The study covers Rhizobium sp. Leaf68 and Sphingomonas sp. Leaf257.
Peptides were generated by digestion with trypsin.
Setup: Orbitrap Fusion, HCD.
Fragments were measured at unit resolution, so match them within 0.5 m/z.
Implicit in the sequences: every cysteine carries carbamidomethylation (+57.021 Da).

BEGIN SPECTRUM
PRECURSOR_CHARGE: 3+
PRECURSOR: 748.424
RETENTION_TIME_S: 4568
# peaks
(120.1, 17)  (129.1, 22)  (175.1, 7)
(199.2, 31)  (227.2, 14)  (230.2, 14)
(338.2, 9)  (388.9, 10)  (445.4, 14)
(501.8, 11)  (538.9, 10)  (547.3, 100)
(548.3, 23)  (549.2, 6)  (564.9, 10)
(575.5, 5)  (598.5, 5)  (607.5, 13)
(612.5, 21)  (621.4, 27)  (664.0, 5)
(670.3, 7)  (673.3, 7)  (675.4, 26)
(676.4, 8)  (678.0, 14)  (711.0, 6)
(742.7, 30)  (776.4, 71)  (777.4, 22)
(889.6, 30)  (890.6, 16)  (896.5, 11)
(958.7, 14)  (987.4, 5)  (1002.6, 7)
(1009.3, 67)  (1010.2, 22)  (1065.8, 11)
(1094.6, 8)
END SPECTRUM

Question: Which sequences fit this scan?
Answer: LLTGERPEPTFLITKPFQR
Reliability: 0.99
Lower-ranked matches: none close

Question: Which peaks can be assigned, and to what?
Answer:
547.3,y4
776.4,y6
1009.3,y17++
199.2,a2
889.6,y7
742.7,precursor-H2O+++
621.4,b11++
675.4,y5
548.3,y4 isotope
777.4,y6 isotope
612.5,b11-H2O++
120.1,immonium F
890.6,y7 isotope
678.0,b12++
227.2,b2
445.4,y7++
958.7,y16++
1065.8,y18++
501.8,y8++
896.5,b8
538.9,b10-H2O++
388.9,y6++
338.2,y5++
1094.6,b10
676.4,y5 isotope
175.1,y1
1002.6,y8
673.3,y17+++
670.3,b6
711.0,y18+++
575.5,y9++

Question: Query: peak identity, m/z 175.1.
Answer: m/z 175.1 = y1; the last residue (R), charge 1+.